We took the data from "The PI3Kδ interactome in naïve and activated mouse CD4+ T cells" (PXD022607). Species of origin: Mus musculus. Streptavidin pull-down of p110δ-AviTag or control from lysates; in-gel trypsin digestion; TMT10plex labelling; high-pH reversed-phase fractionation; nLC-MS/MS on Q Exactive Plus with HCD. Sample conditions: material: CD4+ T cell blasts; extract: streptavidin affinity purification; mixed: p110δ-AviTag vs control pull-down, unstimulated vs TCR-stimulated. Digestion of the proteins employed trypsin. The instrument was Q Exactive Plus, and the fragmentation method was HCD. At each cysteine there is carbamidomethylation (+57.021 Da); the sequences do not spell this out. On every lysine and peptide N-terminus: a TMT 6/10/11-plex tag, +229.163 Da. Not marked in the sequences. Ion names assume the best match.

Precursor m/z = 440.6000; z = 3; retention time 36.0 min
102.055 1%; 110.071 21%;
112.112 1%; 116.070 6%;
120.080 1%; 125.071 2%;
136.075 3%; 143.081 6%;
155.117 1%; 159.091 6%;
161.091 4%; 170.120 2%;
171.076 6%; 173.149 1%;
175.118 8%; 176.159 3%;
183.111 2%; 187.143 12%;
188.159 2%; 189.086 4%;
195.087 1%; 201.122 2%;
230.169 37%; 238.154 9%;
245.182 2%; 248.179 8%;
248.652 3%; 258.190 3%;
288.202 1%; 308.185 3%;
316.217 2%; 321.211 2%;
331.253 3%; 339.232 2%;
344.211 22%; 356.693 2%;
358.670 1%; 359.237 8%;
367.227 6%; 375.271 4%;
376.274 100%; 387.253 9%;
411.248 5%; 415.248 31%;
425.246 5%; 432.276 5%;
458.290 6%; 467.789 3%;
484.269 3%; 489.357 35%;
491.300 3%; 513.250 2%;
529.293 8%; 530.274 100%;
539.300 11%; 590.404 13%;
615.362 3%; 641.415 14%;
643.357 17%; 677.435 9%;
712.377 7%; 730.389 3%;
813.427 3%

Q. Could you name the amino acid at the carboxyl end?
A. It is lysine (K).

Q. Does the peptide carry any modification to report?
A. Yes. The peptide carries the following: deamidation on N3.

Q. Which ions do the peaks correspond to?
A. 376.27 y1, 489.36 y2, 245.18 y2++, 590.40 y3, 677.44 y4, 344.21 b1, 415.25 b2, 530.27 b3, 643.36 b4, 730.39 b5, 513.25 b3-NH3, 712.38 b5-H2O, 813.43 b6-H2O, 316.22 a1, 387.25 a2, 615.36 a4, 161.09 internal ST-CO, 171.08 internal ST-H2O, 183.11 internal LS-H2O, 189.09 internal ST, 201.12 internal LS, 230.17 tag ion

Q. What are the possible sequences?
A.
1. NAN(+0.98)LSTIK (0.99)

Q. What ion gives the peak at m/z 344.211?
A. The ion b1 gives the peak at m/z 344.211; it corresponds to the first residue (N), charge 1+.